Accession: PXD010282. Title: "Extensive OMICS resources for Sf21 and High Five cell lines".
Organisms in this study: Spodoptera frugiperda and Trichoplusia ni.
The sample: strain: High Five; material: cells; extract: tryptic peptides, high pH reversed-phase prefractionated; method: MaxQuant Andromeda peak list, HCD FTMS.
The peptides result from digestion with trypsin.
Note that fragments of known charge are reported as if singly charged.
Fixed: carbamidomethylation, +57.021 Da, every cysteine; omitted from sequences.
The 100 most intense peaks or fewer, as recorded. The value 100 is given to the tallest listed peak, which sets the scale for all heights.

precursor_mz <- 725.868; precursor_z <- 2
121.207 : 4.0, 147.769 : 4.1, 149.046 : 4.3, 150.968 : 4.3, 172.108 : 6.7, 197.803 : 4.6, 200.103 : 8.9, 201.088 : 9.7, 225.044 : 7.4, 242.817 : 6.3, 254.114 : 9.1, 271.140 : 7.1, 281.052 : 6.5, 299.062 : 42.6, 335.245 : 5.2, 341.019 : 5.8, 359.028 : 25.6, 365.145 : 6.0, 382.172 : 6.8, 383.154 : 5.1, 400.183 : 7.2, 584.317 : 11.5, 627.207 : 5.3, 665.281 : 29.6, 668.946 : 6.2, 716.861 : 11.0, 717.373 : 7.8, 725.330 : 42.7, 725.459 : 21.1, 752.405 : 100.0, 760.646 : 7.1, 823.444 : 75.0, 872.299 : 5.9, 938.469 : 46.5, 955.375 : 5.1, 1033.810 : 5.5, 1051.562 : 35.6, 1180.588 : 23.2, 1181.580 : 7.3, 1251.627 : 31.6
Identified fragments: 584.317 (y5); 752.405 (y7); 823.444 (y8); 938.469 (y9); 1051.562 (y10); 1180.588 (y11); 1251.627 (y12); 200.103 (b2); 271.140 (b3); 400.183 (b4); 254.114 (b3-NH3); 382.172 (b4-H2O); 383.154 (b4-NH3); 172.108 (a2); 716.861 (precursor-H2O^2+); 201.088 (internal-AE)
Match: QAAELDAPAPNTPR
Reliability: 0.99
Competing matches: none close
Formula: C61H99N19O22
Monoisotopic mass: 1449.7212 Da
Cleavages seen: 7 of 13
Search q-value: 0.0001
Source protein: CAP-Gly domain-containing linker protein 1-like isoform X1 (LOC113491690, A0A7E5V8H7)
Measured neutral mass: 1449.721 Da